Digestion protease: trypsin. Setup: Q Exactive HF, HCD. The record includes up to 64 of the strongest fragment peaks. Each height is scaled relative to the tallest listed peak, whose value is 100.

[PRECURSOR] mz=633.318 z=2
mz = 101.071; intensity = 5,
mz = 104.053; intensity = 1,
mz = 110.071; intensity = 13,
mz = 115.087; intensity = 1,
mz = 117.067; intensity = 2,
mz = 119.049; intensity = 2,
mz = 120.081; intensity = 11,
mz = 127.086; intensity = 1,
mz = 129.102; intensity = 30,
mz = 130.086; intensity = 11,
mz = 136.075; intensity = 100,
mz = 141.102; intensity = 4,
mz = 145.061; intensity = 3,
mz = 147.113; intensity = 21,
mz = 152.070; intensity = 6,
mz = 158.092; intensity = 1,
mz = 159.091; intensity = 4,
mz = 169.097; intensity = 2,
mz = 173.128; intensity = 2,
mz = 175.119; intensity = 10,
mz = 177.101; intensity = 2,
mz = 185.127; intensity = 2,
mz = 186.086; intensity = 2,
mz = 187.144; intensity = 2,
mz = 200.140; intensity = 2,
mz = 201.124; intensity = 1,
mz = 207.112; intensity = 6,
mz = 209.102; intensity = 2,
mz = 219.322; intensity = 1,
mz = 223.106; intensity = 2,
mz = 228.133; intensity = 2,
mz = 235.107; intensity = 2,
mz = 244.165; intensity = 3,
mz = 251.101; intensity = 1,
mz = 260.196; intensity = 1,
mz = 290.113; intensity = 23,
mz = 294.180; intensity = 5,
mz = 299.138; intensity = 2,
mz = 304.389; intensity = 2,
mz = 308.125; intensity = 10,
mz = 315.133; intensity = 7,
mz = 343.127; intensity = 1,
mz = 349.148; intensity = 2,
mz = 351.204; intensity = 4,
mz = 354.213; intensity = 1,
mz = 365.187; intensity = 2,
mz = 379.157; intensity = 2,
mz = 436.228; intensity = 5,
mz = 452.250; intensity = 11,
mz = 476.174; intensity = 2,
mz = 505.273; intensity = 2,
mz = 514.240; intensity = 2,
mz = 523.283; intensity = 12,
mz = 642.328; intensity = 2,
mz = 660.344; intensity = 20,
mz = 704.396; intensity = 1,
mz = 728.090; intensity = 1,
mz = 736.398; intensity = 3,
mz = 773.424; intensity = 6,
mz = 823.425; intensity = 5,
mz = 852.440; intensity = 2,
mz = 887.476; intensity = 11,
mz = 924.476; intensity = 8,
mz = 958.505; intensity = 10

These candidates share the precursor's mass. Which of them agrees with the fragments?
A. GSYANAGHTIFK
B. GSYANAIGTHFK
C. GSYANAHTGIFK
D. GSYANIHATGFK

Pick D, GSYANIHATGFK.

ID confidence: very strong
Assigned peaks: 136.08 imm. Y; 129.10 y1-H2O; 290.11 b3-H2O; 147.11 y1; 660.34 y6; 110.07 imm. H; 523.28 y5; 887.48 y8; 120.08 imm. F; 130.09 y1-NH3; 452.25 y4; 308.13 b3; 958.51 y9; 773.42 y7; 207.11 internal YA-CO; 294.18 y2; 436.23 internal ANIH; 351.20 y3; 145.06 b2; 223.11 internal SY-CO; 379.16 b4; 200.14 internal NI-CO; 642.33 y6-H2O; 186.09 internal AN; 476.17 b5-NH3; 209.10 internal HA; 235.11 internal YA; 117.07 a2; 228.13 internal NI; 505.27 y5-H2O; 349.15 internal YAN; 158.09 internal AN-CO; 251.10 internal SY